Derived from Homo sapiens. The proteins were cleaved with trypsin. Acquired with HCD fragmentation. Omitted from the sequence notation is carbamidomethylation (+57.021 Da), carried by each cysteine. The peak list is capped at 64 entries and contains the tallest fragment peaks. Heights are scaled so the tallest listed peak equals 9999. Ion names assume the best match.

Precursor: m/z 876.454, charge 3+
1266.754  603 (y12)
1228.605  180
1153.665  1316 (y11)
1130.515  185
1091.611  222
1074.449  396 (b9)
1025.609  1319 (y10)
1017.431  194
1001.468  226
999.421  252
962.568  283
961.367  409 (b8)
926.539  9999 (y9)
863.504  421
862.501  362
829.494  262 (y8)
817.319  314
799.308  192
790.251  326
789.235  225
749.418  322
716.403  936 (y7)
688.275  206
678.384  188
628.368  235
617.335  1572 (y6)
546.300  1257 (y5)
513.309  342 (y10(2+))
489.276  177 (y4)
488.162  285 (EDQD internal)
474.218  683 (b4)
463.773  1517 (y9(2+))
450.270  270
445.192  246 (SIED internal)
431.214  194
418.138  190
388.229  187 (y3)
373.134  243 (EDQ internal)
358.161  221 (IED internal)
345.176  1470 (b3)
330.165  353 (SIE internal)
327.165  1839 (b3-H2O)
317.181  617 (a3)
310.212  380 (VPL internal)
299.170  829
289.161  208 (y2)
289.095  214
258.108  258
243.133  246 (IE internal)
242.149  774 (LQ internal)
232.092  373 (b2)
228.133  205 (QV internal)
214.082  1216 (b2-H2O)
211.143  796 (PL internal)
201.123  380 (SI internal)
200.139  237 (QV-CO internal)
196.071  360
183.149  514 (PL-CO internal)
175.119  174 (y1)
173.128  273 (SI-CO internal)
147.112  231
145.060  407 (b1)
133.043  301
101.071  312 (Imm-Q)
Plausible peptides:
* [+43.0058]-TSIEDQDELSSLLQVPLVAGTVNR | 0.99
Mods: carbamylation on the N-terminus; Elemental formula: C111H187N31O42; Calculated monoisotopic mass: 2626.3450 Da; Matched intensity: 82%; Protein: Eukaryotic translation initiation factor 6 (EIF6, P56537); Taxon: Homo sapiens; Precursor neutral mass: 2626.340 Da; Order not shown by the fragments: D5-E8, S10-L12